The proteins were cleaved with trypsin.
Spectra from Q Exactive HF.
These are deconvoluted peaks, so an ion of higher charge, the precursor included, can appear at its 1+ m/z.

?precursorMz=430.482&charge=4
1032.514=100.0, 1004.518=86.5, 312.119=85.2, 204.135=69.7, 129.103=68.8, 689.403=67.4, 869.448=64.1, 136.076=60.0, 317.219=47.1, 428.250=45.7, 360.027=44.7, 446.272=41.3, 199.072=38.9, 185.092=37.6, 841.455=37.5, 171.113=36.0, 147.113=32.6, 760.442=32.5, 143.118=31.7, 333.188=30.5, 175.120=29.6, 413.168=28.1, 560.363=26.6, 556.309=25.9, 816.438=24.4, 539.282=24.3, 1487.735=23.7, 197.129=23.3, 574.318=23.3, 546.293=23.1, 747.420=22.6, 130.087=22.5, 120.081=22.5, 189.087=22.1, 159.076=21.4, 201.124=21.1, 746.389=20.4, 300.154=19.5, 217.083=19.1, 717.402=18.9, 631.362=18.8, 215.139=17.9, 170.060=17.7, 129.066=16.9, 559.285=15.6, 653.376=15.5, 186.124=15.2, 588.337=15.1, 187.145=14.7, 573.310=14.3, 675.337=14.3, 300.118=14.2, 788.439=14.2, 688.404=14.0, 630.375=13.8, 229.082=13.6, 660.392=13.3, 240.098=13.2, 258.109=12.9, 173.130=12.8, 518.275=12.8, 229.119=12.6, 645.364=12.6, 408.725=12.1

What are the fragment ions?
147.11	y1
204.14	y2
317.22	y3
574.32	y5
217.08	b2
869.45	b8
1032.51	b9
129.10	y1-H2O
130.09	y1-NH3
186.12	y2-H2O
428.25	y4-NH3
556.31	y5-H2O
199.07	b2-H2O
189.09	a2
841.46	a8
1004.52	a9
136.08	imm. Y

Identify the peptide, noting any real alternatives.
TDKDGRPVYIEQLGK (prob. 0.99)

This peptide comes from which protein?
CRAL-TRIO domain-containing protein (SMACR_03703, A0A8S9A4I2), residues 112 to 126.

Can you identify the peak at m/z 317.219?
m/z 317.219 corresponds to y3, i.e. the last 3 residues (LGK), charge 1+.

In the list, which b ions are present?
b2, b8 and b9.

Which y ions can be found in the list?
y1, y2, y3 and y5.